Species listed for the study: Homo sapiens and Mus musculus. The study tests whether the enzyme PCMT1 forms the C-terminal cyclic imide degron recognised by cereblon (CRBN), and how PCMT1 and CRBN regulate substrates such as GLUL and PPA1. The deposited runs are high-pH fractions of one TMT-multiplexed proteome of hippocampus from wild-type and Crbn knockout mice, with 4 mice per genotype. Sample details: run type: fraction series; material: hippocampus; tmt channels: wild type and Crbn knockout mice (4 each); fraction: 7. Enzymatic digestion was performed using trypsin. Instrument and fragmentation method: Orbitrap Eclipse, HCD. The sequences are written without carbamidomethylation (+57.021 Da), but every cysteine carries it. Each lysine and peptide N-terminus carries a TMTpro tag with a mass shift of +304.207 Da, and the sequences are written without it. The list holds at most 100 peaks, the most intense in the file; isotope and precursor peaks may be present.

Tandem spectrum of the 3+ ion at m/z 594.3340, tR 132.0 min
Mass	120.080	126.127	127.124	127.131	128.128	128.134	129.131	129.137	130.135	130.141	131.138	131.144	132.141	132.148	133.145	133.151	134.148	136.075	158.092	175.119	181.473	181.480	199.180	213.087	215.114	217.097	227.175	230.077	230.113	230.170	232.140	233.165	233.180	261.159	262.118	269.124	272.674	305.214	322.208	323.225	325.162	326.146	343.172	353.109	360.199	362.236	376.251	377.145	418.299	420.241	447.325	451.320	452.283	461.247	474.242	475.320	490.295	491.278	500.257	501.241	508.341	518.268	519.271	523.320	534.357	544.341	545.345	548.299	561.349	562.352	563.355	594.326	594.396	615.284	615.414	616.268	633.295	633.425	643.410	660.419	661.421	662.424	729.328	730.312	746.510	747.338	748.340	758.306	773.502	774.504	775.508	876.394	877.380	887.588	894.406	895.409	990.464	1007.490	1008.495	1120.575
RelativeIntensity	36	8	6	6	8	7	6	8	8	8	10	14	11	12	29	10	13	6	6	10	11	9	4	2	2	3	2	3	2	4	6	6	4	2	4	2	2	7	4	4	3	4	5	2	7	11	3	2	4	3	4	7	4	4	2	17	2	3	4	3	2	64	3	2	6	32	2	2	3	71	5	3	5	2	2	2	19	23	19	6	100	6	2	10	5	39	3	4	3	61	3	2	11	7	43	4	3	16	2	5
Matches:
- GLSVLLFNDGTQGR: 0.99
Mods: only the fixed ones
Precursor mass error: -0.1 ppm
Share of listed intensity explained: 88%
Bond coverage: 13 of 13
Source protein: Phosphoacetylglucosamine mutase (Pgm3, Q9CYR6)
Position in protein: 231-244
Stretches of unproven order: none
Assigned peaks:
175.12	y1
232.14	y2
360.20	y3
461.25	y4
518.27	y5
633.30	y6
747.34	y7
894.41	y8
1007.49	y9
1120.58	y10
362.24	b1
475.32	b2
562.35	b3
661.42	b4
774.50	b5
887.59	b6
158.09	y1-NH3
215.11	y2-NH3
343.17	y3-NH3
500.26	y5-H2O
501.24	y5-NH3
615.28	y6-H2O
616.27	y6-NH3
729.33	y7-H2O
730.31	y7-NH3
876.39	y8-H2O
877.38	y8-NH3
990.46	y9-NH3
544.34	b3-H2O
643.41	b4-H2O
447.33	a2
534.36	a3
633.43	a4
746.51	a5
199.18	int LL-CO
227.18	int LL
230.08	int ND
230.11	int TQ
233.17	int LF-CO
261.16	int LF
262.12	int FN
377.15	int FND
120.08	immonium F
305.21	intact tag
126.13	reporter ion
127.12	reporter ion
127.13	reporter ion
128.13	reporter ion
128.13	reporter ion
129.13	reporter ion
129.14	reporter ion
130.14	reporter ion
130.14	reporter ion
131.14	reporter ion
131.14	reporter ion
132.14	reporter ion
132.15	reporter ion
133.15	reporter ion
133.15	reporter ion
134.15	reporter ion
519.27	y5 M+1
545.35	b3-H2O M+1
563.36	b3 M+1
662.42	b4 M+1
748.34	y7 M+1
775.51	b5 M+1
895.41	y8 M+1
1008.50	y9 M+1